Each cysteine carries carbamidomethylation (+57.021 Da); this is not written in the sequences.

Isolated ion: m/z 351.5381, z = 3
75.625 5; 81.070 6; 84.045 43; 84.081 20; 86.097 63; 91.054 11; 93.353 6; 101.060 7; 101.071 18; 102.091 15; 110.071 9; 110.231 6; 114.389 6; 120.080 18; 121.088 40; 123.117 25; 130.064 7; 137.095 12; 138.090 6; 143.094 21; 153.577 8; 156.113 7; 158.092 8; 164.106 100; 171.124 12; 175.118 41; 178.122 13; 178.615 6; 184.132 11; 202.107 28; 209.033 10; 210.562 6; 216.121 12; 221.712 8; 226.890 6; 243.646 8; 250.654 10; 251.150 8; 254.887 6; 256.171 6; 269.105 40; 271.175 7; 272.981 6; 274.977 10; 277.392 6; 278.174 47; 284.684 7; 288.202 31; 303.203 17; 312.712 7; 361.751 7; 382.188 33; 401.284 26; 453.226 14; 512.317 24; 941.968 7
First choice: MHLAAQLLR
Probability correct: 0.99
Mods: none; Formula: C46H81N15O11S; Monoisotopic mass: 1051.5961 Da; Bond coverage: 6 of 8; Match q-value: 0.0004; Source protein: Transcriptional regulator, AraC family (NITMOv2_1714, A0A0K2GB84); Location: 270-278; Protein's organism: Nitrospira moscoviensis
Peak annotations:
75.625 5 ?; 81.070 6 ?; 84.045 43 imm. Q-NH3; 84.081 20 ?; 86.097 63 imm. L/I; 91.054 11 ?; 93.353 6 ?; 101.060 7 ?; 101.071 18 imm. Q; 102.091 15 ?; 110.071 9 imm. H; 110.231 6 ?; 114.389 6 ?; 120.080 18 ?; 121.088 40 ?; 123.117 25 ?; 130.064 7 ?; 137.095 12 ?; 138.090 6 ?; 143.094 21 ?; 153.577 8 ?; 156.113 7 ?; 158.092 8 y1-NH3; 164.106 100 ?; 171.124 12 ?; 175.118 41 y1; 178.122 13 ?; 178.615 6 ?; 184.132 11 ?; 202.107 28 ?; 209.033 10 ?; 210.562 6 ?; 216.121 12 ?; 221.712 8 ?; 226.890 6 ?; 243.646 8 ?; 250.654 10 ?; 251.150 8 ?; 254.887 6 ?; 256.171 6 ?; 269.105 40 b2; 271.175 7 y2-NH3; 272.981 6 ?; 274.977 10 ?; 277.392 6 ?; 278.174 47 ?; 284.684 7 ?; 288.202 31 y2; 303.203 17 ?; 312.712 7 ?; 361.751 7 ?; 382.188 33 b3; 401.284 26 y3; 453.226 14 b4; 512.317 24 y4-NH3; 941.968 7 ?

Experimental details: The sample was sourced from Nitrospira moscoviensis. The sample: run type: fraction series; strain: M-1; genome: NZ_CP011801.1; material: cells; medium: NOB mineral salts medium with nitrite; setting: membrane bioreactor, steady state; extract: soluble protein fraction, high pH reversed-phase fractionated; fraction: high pH fraction 8. Proteins were proteolysed with trypsin. Data were collected on Q Exactive.